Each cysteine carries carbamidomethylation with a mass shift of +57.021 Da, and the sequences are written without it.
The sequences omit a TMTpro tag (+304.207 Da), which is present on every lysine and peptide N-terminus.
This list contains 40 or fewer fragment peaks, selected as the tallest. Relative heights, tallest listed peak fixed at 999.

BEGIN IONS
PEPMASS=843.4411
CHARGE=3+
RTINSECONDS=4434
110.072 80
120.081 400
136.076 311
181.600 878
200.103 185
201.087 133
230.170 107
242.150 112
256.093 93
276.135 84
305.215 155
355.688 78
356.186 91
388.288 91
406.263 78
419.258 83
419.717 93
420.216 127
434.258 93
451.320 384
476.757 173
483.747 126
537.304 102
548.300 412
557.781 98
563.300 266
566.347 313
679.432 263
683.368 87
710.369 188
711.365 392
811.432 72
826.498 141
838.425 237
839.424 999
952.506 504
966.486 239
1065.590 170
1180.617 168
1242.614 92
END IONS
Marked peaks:
F immonium: 120.081
Y immonium: 136.076
int AQ: 200.103
int QL: 242.150
intact tag: 305.215
b1: 419.258
y1: 451.320
b2: 548.300
y2: 566.347
y3: 679.432
a3: 683.368
b3: 711.365
a4: 811.432
y4: 826.498
b4: 839.424
b5: 952.506
b6: 1065.590
b7: 1180.617
Likeliest peptide: NEYQLIDCAQYFLDK
Match confidence: confident, 99%
Modifications: only the fixed ones
Molecular formula: C102[13C]14H176N22[15N]4O34S
Intensity explained: 59%
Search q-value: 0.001
Organism: Mus musculus
Neutral mass: 2527.301 Da
Cleavage: one end was not made by the enzyme
Residues whose order the peaks leave open: C8-Y11

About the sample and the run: The sample was obtained from Mus musculus. Sample conditions: multiplex: pooled TMTpro-16plex channels of mixed experimental conditions. Proteins were proteolysed with trypsin. Peptides were fragmented with HCD and the spectra were recorded on Orbitrap Eclipse.